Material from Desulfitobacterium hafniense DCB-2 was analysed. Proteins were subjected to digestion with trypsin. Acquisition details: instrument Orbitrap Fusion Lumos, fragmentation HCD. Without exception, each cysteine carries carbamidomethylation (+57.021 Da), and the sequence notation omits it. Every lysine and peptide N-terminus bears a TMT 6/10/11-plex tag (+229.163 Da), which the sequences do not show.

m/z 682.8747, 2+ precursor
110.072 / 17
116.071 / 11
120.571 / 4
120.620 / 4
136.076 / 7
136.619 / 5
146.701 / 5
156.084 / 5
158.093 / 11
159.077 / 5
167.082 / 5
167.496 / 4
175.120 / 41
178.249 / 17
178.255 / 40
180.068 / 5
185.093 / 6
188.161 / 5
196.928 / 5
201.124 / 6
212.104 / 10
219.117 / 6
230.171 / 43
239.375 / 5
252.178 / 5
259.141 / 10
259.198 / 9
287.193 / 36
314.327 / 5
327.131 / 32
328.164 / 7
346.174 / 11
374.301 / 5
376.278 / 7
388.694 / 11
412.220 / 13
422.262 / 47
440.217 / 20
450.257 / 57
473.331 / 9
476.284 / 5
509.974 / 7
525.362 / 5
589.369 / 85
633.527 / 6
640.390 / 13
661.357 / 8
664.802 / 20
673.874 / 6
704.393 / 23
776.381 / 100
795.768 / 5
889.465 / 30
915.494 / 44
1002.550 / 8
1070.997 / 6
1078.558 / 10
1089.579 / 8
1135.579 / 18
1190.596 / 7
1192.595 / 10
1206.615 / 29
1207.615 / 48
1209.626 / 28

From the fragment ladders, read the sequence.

At charge 2+, a precursor m/z of 682.8747 gives a neutral mass of 1363.735 Da.

For the y series, read from the C-terminus and start from water plus a proton (19.018):
y1 175.120: +156.102 = R
y? 476.284: +301.164 = a stretch that the mass alone does not identify
y? 589.369: +113.085 = L/I
y? 704.393: +115.024 = D
y? 915.494: +211.101 = maybe N + P; order not shown
y? 1078.558: +163.064 = Y
From the last y ion to the whole peptide (MH+): 286.18 = G with the terminal +229.16

b series from the N-terminal end, starting value H+ (1.007):
b1 287.193: +286.186 = G with the terminal +229.16
b2 450.257: +163.064 = Y
b4 661.357: +211.100 = maybe N + P; order not shown
b5 776.381: +115.024 = D
b6 889.465: +113.084 = L/I
b7 1002.550: +113.085 = L/I
b8 1089.579: +87.029 = S
How far from the last b ion to MH+ minus water? 257.15 = maybe R + T; order not shown

Between the cleavages of b 1089.579 and y 175.120, by the precursor mass: 101.05 = T

The steps fix GY{211.100}DLLSTR, where a mass stands for residues that they leave open. Read L as L or I.

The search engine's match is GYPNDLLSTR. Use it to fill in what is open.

PN weighs 211.096, for the gap of 211.100.
Calculated mass 1363.730 Da; observed 1363.735 Da.

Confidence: very high
Annotation:
- 776.381: b5
- 589.369: y5
- 450.257: b2
- 422.262: a2
- 915.494: y8
- 230.171: tag ion
- 175.120: y1
- 287.193: b1
- 327.131: int. PND
- 889.465: b6
- 704.393: y6
- 440.217: int. PNDL
- 346.174: y3-NH3
- 158.093: y1-NH3
- 259.141: y2-NH3
- 1078.558: y9
- 212.104: int. PN
- 259.198: a1
- 1089.579: b8
- 1002.550: b7
- 661.357: b4
- 136.076: Imm-Y
- 673.874: precursor-H2O^2
- 201.124: int. LS
- 476.284: y4